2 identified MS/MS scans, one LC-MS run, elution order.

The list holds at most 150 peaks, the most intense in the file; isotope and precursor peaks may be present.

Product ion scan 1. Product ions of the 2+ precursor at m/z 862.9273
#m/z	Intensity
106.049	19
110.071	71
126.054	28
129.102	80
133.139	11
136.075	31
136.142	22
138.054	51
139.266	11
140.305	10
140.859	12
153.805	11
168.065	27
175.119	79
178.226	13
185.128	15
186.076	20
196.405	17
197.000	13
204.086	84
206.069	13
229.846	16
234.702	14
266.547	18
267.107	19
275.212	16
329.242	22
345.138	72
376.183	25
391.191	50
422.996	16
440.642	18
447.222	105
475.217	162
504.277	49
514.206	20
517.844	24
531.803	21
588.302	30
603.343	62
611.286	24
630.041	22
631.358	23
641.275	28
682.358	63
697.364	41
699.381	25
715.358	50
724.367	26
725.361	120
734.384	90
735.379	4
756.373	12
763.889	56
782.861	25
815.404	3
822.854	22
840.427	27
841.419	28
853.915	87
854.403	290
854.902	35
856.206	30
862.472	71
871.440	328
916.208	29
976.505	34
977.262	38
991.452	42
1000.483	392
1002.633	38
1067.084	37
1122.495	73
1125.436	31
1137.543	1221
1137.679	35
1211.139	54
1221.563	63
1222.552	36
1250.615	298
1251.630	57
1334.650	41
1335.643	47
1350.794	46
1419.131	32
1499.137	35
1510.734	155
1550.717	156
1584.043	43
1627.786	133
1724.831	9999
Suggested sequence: [Gln->pyro-Glu]-QSYLIHEHMVITDR [strong, 90%]
Intensity explained: 87%
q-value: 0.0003
Annotation: 1724.831 = precursor, 1137.543 = y9, 1000.483 = y8, 871.440 = y7, 1250.615 = y10, 854.403 = b7, 475.217 = b4, 1550.717 = b13, 725.361 = b6, 447.222 = a4, 734.384 = y6, 853.915 = precursor-H2O²⁺, 175.119 = y1, 1122.495 = b9, 110.071 = immonium H, 682.358 = y11²⁺, 1221.563 = b10, 603.343 = y5, 763.889 = y12²⁺, 391.191 = y3, 504.277 = y4, 1335.643 = b11 isotope, 991.452 = b8, 1334.650 = b11, 697.364 = a6, 136.075 = immonium Y, 588.302 = b5, 611.286 = b10²⁺

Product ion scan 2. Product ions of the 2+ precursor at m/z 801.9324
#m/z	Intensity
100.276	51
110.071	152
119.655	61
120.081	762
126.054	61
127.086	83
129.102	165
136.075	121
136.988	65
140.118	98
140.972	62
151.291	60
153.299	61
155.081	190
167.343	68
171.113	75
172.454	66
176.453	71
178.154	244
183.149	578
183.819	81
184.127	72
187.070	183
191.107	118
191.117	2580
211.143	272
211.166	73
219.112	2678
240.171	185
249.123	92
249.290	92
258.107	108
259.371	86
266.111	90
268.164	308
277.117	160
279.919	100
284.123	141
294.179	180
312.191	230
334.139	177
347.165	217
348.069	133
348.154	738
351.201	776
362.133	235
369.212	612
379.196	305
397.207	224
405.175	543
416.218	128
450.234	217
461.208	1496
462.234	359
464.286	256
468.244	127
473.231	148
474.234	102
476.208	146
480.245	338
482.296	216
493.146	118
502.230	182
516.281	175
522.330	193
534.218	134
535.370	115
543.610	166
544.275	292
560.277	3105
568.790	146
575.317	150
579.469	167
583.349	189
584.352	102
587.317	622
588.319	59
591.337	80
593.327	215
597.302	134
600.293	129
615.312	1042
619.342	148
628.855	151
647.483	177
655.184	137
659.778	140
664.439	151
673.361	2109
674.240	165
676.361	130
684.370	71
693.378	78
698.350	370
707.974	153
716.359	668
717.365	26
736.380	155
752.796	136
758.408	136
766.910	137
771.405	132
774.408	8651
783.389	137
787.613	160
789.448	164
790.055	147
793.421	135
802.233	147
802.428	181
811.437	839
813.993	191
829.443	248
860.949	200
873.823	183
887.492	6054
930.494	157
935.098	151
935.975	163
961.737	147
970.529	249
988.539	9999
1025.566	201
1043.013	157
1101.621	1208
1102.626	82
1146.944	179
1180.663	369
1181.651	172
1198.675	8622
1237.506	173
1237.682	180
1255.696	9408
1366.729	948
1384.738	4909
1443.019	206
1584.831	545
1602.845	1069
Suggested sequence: AFEGPITITIVNRDG [very strong, 99%]
Intensity explained: 85%
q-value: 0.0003
Annotation: 988.539 = y9, 1255.696 = y12, 774.408 = y7, 1198.675 = y11, 887.492 = y8, 1384.738 = y13, 560.277 = y5, 219.112 = b2, 191.117 = a2, 673.361 = y6, 461.208 = y4, 1101.621 = y10, 1602.845 = precursor, 615.312 = b6, 1366.729 = y13-H2O, 811.437 = b8-H2O, 120.081 = immonium F, 348.154 = b3, 716.359 = b7, 587.317 = a6, 369.212 = GPIT internal, 183.149 = PI-CO internal, 405.175 = b4, 698.350 = b7-H2O, 1180.663 = y11-H2O, 268.164 = GPI internal, 379.196 = y7-NH3²⁺, 211.143 = PI internal, 970.529 = y9-H2O, 829.443 = b8, 312.191 = PIT internal, 397.207 = EGPI internal, 347.165 = y3, 1025.566 = b10-H2O, 155.081 = GP internal, 187.070 = EG internal, 502.230 = b5, 294.179 = PIT-H2O internal, 1237.682 = y12-H2O, 334.139 = FEG internal, 1181.651 = y11-NH3, 277.117 = FE internal, 930.494 = b9, 619.342 = y12-H2O²⁺, 284.123 = EGP internal, 597.302 = b6-H2O, 474.234 = a5, 249.123 = FE-CO internal, 266.111 = EGP-H2O internal, 127.086 = GP-CO internal, 1102.626 = y10 isotope, 588.319 = a6 isotope, 717.365 = b7 isotope

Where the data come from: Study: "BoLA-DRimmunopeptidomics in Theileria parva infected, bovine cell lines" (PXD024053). Sampled organism(s): Bos taurus. No enzymatic digestion preceded the measurement of these peptides.